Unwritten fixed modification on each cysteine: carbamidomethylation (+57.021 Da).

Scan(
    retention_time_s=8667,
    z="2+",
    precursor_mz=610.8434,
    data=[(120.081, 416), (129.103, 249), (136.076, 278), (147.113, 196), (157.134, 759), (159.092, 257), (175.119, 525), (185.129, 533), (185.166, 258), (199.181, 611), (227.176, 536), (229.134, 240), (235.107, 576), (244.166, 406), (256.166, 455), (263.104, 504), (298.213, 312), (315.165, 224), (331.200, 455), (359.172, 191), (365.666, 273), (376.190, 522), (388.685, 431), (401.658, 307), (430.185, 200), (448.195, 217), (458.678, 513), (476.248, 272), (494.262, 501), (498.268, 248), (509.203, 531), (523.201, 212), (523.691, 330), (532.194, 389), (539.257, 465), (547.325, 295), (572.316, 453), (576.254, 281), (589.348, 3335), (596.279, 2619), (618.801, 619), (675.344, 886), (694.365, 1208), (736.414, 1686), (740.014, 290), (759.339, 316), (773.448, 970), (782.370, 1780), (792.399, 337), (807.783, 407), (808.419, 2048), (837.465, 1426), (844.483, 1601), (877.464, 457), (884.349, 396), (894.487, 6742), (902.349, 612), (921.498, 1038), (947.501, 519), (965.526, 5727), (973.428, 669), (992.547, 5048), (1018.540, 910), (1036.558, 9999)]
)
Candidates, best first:
1) AIAAGTFPAFVR (99%)
Modified residues: none; Elemental formula: C58H89N15O14; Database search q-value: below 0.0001; Neutral mass: 1219.672 Da; Order not fixed by the main ion series: A1-I2, P8-F10
Peaks accounted for:
175.12 → y1
589.35 → y5
736.41 → y6
837.47 → y7
894.49 → y8
965.53 → y9
1036.56 → y10
185.13 → b2
256.17 → b3
947.50 → b10
572.32 → y5-17
877.46 → y8-17
157.13 → a2
120.08 → immonium F
Further peaks fit a co-eluting peptide: LLALNSLYSPK (2+, m/z 609.86): y1 147.11, b2 227.18, y2 244.17, b3 298.21, y3 331.20, y4 494.26, y7 808.42, y9 992.55

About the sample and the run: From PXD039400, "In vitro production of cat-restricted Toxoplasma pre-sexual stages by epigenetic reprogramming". Organisms in this study: Homo sapiens and Toxoplasma gondii RH. Recorded for this sample: strain: RH AP2XII-1 mAID / AP2XI-2 mAID; material: infected human foreskin fibroblast cells; genotype: AP2XII-1 and AP2XI-2 conditional double knockdown (auxin-inducible degron); treatment: indole-3-acetic acid (AP2 depletion); time: 48 h; medium: DMEM with 10% fetal bovine serum. The proteins had been digested by trypsin. Instrument | Q Exactive HF.